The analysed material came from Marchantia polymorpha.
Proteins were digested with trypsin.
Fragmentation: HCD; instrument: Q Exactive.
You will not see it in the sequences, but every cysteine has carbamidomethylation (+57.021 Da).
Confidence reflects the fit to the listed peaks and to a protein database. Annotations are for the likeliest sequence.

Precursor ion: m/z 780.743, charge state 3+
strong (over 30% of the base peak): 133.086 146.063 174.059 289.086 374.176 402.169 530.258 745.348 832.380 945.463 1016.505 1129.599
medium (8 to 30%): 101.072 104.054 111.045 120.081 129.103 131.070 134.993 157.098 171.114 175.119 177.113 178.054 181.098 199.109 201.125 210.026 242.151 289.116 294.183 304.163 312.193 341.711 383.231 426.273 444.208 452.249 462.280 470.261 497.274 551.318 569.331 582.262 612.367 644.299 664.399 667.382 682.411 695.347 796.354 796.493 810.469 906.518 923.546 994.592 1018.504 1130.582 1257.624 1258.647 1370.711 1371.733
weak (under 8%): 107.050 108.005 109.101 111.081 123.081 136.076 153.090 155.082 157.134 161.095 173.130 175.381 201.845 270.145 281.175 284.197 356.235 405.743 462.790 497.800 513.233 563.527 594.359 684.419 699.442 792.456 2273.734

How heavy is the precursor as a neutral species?
Applying (m/z − 1.00728) × 3 yields 2339.207 Da.

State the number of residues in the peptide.
It contains 21 residues.

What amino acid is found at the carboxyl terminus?
R, that is, arginine.

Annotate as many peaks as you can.
m/z 175.12: y(1) +R
m/z 304.16: y(2) +E
m/z 530.26: y(4) +PE
m/z 644.30: y(5) +N
m/z 745.35: y(6) +T
m/z 832.38: y(7) +S
m/z 945.46: y(8) +L
m/z 1016.51: y(9) +A
m/z 174.06: b(1) +(ac)-M
m/z 289.09: b(2) +D
m/z 402.17: b(3) +L
m/z 513.23: y(4)-NH3
m/z 582.26: b(5)-H2O
m/z 695.35: b(6)-H2O
m/z 146.06: a(1)
m/z 374.18: a(3)
m/z 171.11: PT-CO internal
m/z 173.13: LS-CO internal
m/z 181.10: PT-H2O internal
m/z 199.11: PT internal
m/z 201.13: LS internal
m/z 242.15: LQ internal
m/z 294.18: LPT-H2O internal
m/z 312.19: LPT internal
m/z 383.23: PTLA internal
m/z 426.27: LQLA internal
m/z 470.26: PTLAS internal
m/z 569.33: PTLASV internal
m/z 101.07: immonium Q
m/z 104.05: immonium M

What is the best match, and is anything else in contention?
(ac)-MDLPTLASVLQLALSTNPEER
Probability correct: 99%
Competing matches: none

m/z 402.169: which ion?
m/z 402.169 is identified as b(3), representing the first 3 residues (MDL), charge 1+.

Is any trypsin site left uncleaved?
No missed sites.

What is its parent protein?
Importin N-terminal domain-containing protein (AXG93_2018s1160, A0A176WD03), residues 262 to 282 (shared; other genes: 1).

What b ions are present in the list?
b1, b2 and b3.